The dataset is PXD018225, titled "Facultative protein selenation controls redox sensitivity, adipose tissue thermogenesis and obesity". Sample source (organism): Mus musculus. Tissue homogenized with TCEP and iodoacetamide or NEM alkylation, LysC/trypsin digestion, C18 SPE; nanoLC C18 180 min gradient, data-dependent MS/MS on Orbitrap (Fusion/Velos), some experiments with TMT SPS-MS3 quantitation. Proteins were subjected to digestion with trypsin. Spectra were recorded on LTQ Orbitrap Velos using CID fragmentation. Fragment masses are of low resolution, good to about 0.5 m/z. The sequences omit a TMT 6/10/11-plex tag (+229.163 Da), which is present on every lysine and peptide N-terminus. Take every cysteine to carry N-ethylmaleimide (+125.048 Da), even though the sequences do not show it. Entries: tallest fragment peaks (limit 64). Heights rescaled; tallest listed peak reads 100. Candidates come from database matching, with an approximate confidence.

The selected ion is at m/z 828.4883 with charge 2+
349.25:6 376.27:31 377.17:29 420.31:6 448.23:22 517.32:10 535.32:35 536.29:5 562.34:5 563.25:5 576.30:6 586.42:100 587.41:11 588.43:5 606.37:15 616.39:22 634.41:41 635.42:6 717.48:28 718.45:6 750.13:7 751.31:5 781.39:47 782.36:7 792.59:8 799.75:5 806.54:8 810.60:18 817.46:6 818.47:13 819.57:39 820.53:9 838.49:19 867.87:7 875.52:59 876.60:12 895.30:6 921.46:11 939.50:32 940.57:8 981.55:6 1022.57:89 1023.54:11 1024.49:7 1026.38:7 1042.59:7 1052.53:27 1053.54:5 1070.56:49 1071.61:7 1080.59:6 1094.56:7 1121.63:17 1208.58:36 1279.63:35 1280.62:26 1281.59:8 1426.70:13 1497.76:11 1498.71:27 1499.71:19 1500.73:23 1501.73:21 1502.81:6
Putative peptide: FASVFGTMPLK
ID confidence: 0.99
Could also be: none found
Backbone bonds with an ion: 9 of 10; Observed mass: 1654.962 Da
Matched peaks:
349.25 6 a1
376.27 31 y1
377.17 29 unassigned
420.31 6 a2
448.23 22 b2
517.32 10 b3-H2O
535.32 35 b3
536.29 5 b3 isotope
562.34 5 unassigned
563.25 5 unassigned
576.30 6 unassigned
586.42 100 y3
587.41 11 y3 isotope
588.43 5 unassigned
606.37 15 a4
616.39 22 b4-H2O
634.41 41 b4
635.42 6 b4 isotope
717.48 28 y4
718.45 6 y4 isotope
750.13 7 unassigned
751.31 5 unassigned
781.39 47 b5
782.36 7 b5 isotope
792.59 8 unassigned
799.75 5 unassigned
806.54 8 unassigned
810.60 18 unassigned
817.46 6 unassigned
818.47 13 y5
819.57 39 parent-H2O++
820.53 9 unassigned
838.49 19 b6
867.87 7 unassigned
875.52 59 y6
876.60 12 y6 isotope
895.30 6 unassigned
921.46 11 b7-H2O
939.50 32 b7
940.57 8 b7 isotope
981.55 6 unassigned
1022.57 89 y7
1023.54 11 y7 isotope
1024.49 7 unassigned
1026.38 7 unassigned
1042.59 7 a8
1052.53 27 b8-H2O
1053.54 5 unassigned
1070.56 49 b8
1071.61 7 b8 isotope
1080.59 6 unassigned
1094.56 7 unassigned
1121.63 17 y8
1208.58 36 y9
1279.63 35 y10
1280.62 26 unassigned
1281.59 8 unassigned
1426.70 13 unassigned
1497.76 11 unassigned
1498.71 27 unassigned
1499.71 19 unassigned
1500.73 23 unassigned
1501.73 21 unassigned
1502.81 6 unassigned